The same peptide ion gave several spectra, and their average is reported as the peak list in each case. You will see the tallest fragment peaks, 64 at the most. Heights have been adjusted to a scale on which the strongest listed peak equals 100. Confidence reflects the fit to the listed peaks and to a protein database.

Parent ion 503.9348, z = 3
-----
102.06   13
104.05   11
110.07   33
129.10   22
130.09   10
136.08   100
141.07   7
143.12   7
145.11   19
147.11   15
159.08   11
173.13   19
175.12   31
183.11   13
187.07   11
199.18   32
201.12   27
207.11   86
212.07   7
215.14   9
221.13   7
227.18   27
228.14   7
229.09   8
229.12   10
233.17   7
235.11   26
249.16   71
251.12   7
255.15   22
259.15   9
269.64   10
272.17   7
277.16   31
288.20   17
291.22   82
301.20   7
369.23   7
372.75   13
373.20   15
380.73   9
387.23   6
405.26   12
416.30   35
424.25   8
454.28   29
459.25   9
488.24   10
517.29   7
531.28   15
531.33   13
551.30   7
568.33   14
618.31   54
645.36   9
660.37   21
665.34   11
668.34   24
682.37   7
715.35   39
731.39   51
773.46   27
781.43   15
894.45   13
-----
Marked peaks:
291.22,y1+ +K[+144.1021]
454.28,y2+ +Y
568.33,y3+ +N
682.37,y4+ +N
259.15,b1+ +[+144.1021]-N
373.20,b2+ +N
715.35,b5+ +NID
551.30,y3-NH3+
665.34,y4-NH3+
459.25,a3+
136.08,imm. Y
145.11,intact tag
Peptide: [+144.1021]-NNNIDLNNYK[+144.1021]
Match confidence: confident, 99%
Modifications: an iTRAQ 4-plex tag on the N-terminus and an iTRAQ 4-plex tag on K10; Share of listed intensity explained: 26%

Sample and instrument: The specimen is from Plasmodium falciparum. Note that fragmentation was by HCD.